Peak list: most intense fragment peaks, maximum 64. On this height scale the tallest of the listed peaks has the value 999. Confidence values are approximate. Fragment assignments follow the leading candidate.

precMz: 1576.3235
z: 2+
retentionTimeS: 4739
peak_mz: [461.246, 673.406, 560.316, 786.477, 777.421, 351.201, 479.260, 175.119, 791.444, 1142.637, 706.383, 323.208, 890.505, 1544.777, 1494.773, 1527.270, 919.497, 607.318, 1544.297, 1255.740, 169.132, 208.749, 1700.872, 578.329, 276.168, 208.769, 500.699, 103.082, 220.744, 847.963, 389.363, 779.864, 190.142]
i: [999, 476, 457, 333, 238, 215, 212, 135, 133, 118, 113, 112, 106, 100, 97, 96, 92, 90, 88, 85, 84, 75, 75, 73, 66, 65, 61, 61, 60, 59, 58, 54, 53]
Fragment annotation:
a2: 169.13
y1: 175.12
y2: 276.17
a4: 323.21
b4: 351.20
y5: 461.25
int PGPVQ: 479.26
y6: 560.32
b6: 578.33
int PGPVQQ: 607.32
y7: 673.41
b7: 706.38
b8: 777.42
y8: 786.48
b9: 890.51
y11: 1142.64
y12: 1255.74
What it could be: {"VPGPVQQALQSAEM(+15.99)SLDEIEQVILVGGATR": "very likely"}
Formula: C135H227N37O47S
Share of listed intensity explained: 76%
From protein: Hypoxia up-regulated protein 1 (HYOU1, Q9Y4L1)
Position in protein: 359-388
Precursor neutral mass: 3150.632 Da
Order taken from the database: V1-P4, V5-Q6, Q10-E18, E20-V22, G26-A28

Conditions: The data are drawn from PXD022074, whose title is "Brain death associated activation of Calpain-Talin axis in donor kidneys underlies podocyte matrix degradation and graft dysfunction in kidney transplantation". Species: Homo sapiens. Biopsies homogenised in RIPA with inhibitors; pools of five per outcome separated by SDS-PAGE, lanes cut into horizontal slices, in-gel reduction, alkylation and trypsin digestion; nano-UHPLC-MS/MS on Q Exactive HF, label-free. Conditions of this sample: run type: fraction series; material: kidney cortex biopsy, pooled; fraction: gel slice 06. enzyme=trypsin. Spectra were acquired on Q Exactive HF.